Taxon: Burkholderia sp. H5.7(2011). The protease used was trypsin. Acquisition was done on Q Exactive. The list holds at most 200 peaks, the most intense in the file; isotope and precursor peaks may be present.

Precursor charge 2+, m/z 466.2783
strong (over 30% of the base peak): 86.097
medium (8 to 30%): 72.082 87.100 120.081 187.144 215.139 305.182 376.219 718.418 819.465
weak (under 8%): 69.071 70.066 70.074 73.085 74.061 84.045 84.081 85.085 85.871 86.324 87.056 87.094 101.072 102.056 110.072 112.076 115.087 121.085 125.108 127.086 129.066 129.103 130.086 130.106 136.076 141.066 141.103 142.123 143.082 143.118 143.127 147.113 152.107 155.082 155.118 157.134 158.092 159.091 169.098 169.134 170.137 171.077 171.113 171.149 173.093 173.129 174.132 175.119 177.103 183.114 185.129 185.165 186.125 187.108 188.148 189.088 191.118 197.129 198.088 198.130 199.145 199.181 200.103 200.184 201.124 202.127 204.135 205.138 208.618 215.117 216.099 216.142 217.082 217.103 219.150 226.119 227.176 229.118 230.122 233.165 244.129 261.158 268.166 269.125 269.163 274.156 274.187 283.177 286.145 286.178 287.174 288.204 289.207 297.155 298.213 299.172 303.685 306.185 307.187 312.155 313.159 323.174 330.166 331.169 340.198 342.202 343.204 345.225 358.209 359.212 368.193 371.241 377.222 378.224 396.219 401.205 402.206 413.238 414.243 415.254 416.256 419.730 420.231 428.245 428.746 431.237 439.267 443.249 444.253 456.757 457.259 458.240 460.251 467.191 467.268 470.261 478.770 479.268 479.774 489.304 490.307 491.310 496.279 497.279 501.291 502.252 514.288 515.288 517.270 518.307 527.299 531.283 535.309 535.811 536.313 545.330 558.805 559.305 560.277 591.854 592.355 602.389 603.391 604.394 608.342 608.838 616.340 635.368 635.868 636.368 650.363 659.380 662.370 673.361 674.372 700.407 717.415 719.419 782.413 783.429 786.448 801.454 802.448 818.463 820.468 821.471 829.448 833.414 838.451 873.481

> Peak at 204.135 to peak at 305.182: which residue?
The observed gap, 101.047, agrees with the residue mass of threonine (T), 101.048.

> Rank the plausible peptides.
ITDLIATGK
ID confidence: firm
Alternatives: none close

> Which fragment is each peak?
imm. T (74.061); imm. K-NH3 (84.081); imm. K-NH3+i (85.085); imm. L/I (86.097); y(1)-H2O (129.103); y(1)-NH3 (130.086); y(1)-H2O+i (130.106); y(1) (147.113); AT-H2O internal (155.082); IA-CO internal (157.134); AT internal (173.093); IA internal (185.129); y(2)-H2O (186.125); y(2)-NH3 (187.108); a(2) (187.144); a(2)+i (188.148); TD-CO internal (189.088); b(2)-H2O (197.129); b(2)-H2O+i (198.130); LI-CO internal (199.181); LI-CO internal+i (200.184); DL-CO internal (201.124); DL-CO internal+i (202.127); y(2) (204.135); y(2)+i (205.138); b(2) (215.139); b(2)+i (216.142); TD internal (217.082); LI internal (227.176); DL internal (229.118); DL internal+i (230.122); IAT-H2O internal (268.166); IAT internal (286.178); y(3)-H2O (287.174); LIA internal (298.213); y(3) (305.182); y(3)+i (306.185); y(3)+2i (307.187); b(3)-H2O (312.155); b(3) (330.166); DLI internal (342.202); y(4)-H2O (358.209); y(4) (376.219); DLIA internal (413.238); a(4) (415.254); a(4)+i (416.256); b(4) (443.249); y(5) (489.304); y(6) (602.389); y(7) (717.415); y(8) (818.463)

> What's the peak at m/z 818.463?
m/z 818.463 is identified as y(8), representing the last 8 residues (TDLIATGK), charge 1+.

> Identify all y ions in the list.
y1, y2, y3, y4, y5, y6, y7 and y8.

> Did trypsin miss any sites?
Zero.

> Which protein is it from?
ferredoxin--NADP(+) reductase (C5615_00730, A0A2S8J5K6, Burkholderia cepacia), residues 191 to 199; number of other genes with the same peptide: 2.